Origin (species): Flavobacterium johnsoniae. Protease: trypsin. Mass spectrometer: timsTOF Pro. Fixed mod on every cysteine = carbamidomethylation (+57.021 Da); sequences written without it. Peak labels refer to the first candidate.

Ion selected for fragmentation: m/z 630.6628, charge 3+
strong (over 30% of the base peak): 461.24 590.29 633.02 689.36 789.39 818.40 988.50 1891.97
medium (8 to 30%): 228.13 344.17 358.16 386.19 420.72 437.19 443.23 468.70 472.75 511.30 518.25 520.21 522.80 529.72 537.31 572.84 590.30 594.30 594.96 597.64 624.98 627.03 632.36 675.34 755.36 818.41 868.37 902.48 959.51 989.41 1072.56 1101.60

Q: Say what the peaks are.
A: 461.24 (y(4)) | 590.29 (y(5)) | 689.36 (y(6)) | 818.40 (y(7)) | 988.50 (y(9)) | 1101.60 (y(10)) | 675.34 (b(6)) | 789.39 (b(7)) | 902.48 (b(8)) | 959.51 (b(9)) | 1072.56 (b(10)) | 443.23 (y(4)-H2O) | 386.19 (b(7)-H2O^2) | 624.98 (precursor-NH3^3) | 358.16 (internal EVE)

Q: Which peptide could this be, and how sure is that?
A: KFADVNNIGLEVETNAR
P(correct): 0.99
Also possible: nothing close